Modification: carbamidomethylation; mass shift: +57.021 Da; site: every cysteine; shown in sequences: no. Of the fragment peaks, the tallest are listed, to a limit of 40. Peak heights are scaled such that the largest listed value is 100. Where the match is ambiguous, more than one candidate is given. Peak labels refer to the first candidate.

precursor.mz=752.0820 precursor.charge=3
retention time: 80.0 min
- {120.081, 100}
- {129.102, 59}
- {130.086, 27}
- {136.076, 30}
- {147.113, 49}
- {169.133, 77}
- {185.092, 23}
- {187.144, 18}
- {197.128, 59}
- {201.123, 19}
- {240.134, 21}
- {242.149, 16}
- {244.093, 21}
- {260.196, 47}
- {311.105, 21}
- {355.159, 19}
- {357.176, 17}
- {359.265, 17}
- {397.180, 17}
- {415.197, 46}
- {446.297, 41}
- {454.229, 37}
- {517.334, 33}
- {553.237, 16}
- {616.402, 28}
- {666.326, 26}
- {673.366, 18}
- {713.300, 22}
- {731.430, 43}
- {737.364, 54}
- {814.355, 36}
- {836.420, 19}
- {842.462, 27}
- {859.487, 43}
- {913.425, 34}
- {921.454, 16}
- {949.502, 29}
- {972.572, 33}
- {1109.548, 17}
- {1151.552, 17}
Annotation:
120.08 immonium F
129.10 y1-H2O
130.09 y1-NH3
136.08 immonium Y
147.11 y1
185.09 int. PS
242.15 int. LQ
244.09 int. QD
260.20 y2
311.11 int. YM(+15.99)
357.18 int. LQD
359.27 y3
446.30 y4
517.33 y5
553.24 b4
616.40 y6
666.33 b5
673.37 b6-CH4SO
731.43 y7
737.36 b6
842.46 y8-NH3
859.49 y8
921.45 b8
972.57 y9
1151.55 b10-H2O
Top hit: NKYM(+15.99)IAPSFTLLQDVASVLK
Chance of being right: 90%
PTMs: oxidation on M4
Elemental formula: C103H168N24O30S
Monoisotopic mass: 2253.2079 Da
Bonds covered: 13 of 19
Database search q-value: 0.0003
Order not fixed by the main ion series: N1-M4, P7-S8, F9-L11

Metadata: Organism(s): Treponema denticola ATCC 35405. Sample conditions: strain: ATCC 35405. Peptides were generated by digestion with trypsin. Instrument = Q Exactive.